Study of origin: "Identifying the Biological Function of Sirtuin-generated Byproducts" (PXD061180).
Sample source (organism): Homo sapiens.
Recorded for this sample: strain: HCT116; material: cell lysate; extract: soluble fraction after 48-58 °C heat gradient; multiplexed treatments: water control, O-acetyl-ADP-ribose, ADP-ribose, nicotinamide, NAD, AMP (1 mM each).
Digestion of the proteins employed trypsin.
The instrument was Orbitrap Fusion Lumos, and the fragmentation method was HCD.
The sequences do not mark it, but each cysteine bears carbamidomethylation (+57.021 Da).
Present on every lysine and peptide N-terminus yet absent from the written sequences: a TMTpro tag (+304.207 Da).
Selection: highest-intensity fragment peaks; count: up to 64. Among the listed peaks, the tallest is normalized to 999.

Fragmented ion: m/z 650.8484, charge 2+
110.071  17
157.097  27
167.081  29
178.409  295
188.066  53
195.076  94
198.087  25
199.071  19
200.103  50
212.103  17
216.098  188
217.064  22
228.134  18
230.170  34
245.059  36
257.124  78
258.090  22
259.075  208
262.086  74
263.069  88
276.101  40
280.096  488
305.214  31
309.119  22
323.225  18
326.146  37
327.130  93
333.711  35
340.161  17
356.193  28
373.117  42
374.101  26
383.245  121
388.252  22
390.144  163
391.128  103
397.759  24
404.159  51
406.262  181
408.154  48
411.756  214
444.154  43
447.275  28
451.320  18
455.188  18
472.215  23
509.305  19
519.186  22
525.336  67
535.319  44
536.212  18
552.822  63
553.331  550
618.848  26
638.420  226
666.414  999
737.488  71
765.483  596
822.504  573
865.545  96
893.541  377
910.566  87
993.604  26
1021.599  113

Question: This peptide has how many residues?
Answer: It contains 9 residues.

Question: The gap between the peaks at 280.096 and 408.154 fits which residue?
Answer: The separation is 128.058, consistent with glutamine (Q) at residue mass 128.059.

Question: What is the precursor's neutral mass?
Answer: The neutral mass is 1299.682 Da, from (m/z − 1.00728) × 2.

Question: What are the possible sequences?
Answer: TFIVGAQM(ox)N, very strong, 99%

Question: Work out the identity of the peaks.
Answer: 666.414 [b3]; 765.483 [b4]; 822.504 [b5]; 553.331 [b2]; 280.096 [y2]; 893.541 [b6]; 638.420 [a3]; 216.098 [y2-CH4SO]; 406.262 [b1]; 390.144 [y3-H2O]; 1021.599 [b7]; 391.128 [y3-NH3]; 865.545 [a6]; 263.069 [y2-NH3]; 257.124 [int GAQ]; 262.086 [y2-H2O]; 737.488 [a4]; 525.336 [a2]; 404.159 [int GAQM(ox)]; 200.103 [int AQ]; 408.154 [y3]; 535.319 [b2-H2O]; 276.101 [int QM(ox)]; 305.214 [cleaved tag]; 356.193 [int VGAQ]; 157.097 [int VG]; 618.848 [p-CH4SO++]; 993.604 [a7]; 472.215 [y5-CH4SO]; 519.186 [y5-NH3]; 536.212 [y5]; 228.134 [int VGA]

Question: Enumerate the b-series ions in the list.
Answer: b1, b2, b3, b4, b5, b6 and b7.